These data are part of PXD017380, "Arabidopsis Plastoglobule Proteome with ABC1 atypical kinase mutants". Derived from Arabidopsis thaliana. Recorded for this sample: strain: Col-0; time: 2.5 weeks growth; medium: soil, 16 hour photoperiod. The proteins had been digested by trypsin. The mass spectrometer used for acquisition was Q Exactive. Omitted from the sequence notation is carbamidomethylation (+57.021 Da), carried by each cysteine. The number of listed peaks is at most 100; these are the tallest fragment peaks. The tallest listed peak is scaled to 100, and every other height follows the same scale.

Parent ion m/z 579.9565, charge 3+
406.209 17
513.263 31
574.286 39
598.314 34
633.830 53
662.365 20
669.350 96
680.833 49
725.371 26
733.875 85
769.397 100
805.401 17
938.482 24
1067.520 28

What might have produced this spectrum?
EAAEAAKEFEKQMQK
Match probability: 99%

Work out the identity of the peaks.
y3	406.209
y13+++	513.263
parent-NH3+++	574.286
y9++	598.314
y10++	633.830
y5	662.365
y11++	669.350
y12++	733.875
y13++	769.397
y7	938.482
y8	1067.520